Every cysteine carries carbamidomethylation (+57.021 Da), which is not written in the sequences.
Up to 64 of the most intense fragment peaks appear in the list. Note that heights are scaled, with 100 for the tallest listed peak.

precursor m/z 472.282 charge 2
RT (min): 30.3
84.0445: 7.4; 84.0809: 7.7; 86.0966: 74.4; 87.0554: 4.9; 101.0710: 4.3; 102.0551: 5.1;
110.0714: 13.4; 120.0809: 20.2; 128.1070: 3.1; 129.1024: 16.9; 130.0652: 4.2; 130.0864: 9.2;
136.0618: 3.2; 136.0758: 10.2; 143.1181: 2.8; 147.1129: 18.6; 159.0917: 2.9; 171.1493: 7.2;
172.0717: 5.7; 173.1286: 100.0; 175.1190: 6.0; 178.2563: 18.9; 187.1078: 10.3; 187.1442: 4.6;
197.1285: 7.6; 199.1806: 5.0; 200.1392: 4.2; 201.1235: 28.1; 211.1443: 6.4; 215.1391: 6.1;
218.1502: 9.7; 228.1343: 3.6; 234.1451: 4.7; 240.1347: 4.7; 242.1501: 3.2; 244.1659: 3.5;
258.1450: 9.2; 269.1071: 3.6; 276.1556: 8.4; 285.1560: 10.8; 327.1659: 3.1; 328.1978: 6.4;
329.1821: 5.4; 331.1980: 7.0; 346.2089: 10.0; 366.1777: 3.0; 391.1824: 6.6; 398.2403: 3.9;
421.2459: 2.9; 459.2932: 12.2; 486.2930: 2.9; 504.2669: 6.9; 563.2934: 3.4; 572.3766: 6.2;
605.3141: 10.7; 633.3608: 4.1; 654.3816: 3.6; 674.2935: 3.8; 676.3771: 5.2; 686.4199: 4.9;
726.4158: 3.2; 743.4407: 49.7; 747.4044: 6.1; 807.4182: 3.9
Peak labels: a2 at 173.13 | Imm-L/I at 86.10 | y7 at 743.44 | b2 at 201.12 | y1 at 147.11 | y1-H2O at 129.10 | y4 at 459.29 | int. LGN at 285.16 | y3 at 346.21 | y2 at 218.15 | b3 at 258.15 | y1-NH3 at 130.09 | Imm-K-NH3 at 84.08 | Imm-Q-NH3 at 84.04 | y3-H2O at 328.20 | y5 at 572.38 | int. GN at 172.07 | y3-NH3 at 329.18 | y6 at 686.42 | Imm-N at 87.06 | b3-H2O at 240.13 | Imm-Q at 101.07 | y2-H2O at 200.14 | int. LGNI at 398.24 | int. NI at 228.13 | int. LQ at 242.15 | b7 at 726.42
Best match: SLGNILQAK, near certain
Modified residues: none | Formula: C41H74N12O13 | Share of listed intensity explained: 65% | Protein: Treacle protein (TCOF1, Q13428) | Residues: 571-579 | Species: Homo sapiens | Neutral mass: 942.549 Da | Order taken from the database: S1-L2

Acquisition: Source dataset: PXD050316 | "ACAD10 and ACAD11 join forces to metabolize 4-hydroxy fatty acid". Origin (species): Homo sapiens. Recorded for this sample: material: cell lysate affinity pull-down; extract: anti-HA pull-down. Protein digestion was performed with trypsin. MS/MS on Orbitrap Fusion Lumos, fragmentation by HCD.